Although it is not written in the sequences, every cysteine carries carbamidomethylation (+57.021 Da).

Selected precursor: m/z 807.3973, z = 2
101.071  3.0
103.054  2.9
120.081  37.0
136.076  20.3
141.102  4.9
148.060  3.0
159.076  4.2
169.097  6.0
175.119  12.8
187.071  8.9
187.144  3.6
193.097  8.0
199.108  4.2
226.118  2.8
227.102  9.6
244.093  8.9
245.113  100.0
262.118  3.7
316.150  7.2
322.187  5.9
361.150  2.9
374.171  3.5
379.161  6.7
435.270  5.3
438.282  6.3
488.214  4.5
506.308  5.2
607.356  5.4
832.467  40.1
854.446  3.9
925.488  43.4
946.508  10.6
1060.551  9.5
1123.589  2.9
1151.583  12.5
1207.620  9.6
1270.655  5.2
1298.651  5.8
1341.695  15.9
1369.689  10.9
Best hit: APLRPGFADPEFAPE
Est. probability: 90%
Modified residues: none; Calculated monoisotopic mass: 1612.7886 Da; Matched intensity: 62%; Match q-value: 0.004; Protein match: DUF3086 domain-containing protein (Synpcc7942_0380, Q31RA7); Location: 161-175
Fragment assignments: 120.081 -> Imm-F, 141.102 -> a2, 148.060 -> y1, 159.076 -> AD-CO internal, 169.097 -> b2, 187.071 -> AD internal, 227.102 -> y2-H2O, 245.113 -> y2, 316.150 -> y3, 374.171 -> PEF internal, 438.282 -> b4, 488.214 -> PGFAD internal, 925.488 -> b9, 1123.589 -> a11, 1151.583 -> b11, 1270.655 -> a12, 1298.651 -> b12, 1341.695 -> a13, 1369.689 -> b13

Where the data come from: In terms of species, the sample is from Synechococcus elongatus PCC 7942 = FACHB-805. The sample: strain: PCC 7942; material: isolated thylakoid membranes; genotype: wild type; medium: BG11; treatment: growth light (40 µmol photons m-2 s-1); time: 14 days. The digesting enzyme was trypsin. Measured on Q Exactive.